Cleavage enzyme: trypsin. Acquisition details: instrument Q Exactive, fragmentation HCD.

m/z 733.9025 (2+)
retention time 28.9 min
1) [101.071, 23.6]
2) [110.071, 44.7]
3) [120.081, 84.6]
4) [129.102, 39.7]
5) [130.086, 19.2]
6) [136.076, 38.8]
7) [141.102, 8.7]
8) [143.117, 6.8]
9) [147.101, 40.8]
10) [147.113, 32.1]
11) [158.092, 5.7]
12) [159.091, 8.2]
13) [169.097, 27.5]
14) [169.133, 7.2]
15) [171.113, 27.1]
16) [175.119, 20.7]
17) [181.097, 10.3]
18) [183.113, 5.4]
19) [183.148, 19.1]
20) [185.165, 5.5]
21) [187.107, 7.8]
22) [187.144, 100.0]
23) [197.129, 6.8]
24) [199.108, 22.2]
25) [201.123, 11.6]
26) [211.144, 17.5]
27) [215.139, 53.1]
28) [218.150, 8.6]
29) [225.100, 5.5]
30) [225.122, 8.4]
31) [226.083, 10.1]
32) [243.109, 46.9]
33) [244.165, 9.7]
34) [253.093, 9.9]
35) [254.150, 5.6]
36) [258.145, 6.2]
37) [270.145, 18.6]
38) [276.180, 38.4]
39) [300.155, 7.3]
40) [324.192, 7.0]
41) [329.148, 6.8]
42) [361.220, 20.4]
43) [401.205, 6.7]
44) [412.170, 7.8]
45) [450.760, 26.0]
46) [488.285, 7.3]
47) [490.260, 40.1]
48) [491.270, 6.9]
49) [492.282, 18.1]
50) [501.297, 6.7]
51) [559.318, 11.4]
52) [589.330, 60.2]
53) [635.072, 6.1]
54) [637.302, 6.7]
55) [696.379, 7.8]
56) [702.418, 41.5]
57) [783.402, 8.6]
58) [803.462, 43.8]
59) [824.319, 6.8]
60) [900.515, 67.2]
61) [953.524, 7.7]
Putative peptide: TLADLGLSHAGNVAK
Match confidence: very high, 99%
Modifications: none
Monoisotopic mass: 1465.7889 Da
Mass error: +1.1 ppm
Bond coverage: 9 of 14
Ion assignments:
  187.14 a2
  215.14 b2
  243.11 AGN internal
  110.07 immonium H
  490.26 b10++
  129.10 y1-H2O
  147.11 y1
  130.09 y1-NH3
  201.12 y2-NH3
  559.32 y6
  783.40 y8
  218.15 y2
  696.38 y7
  953.52 y10
  488.29 y5
  300.16 LAD internal
  197.13 b2-H2O
  401.21 b4
  258.15 GLS internal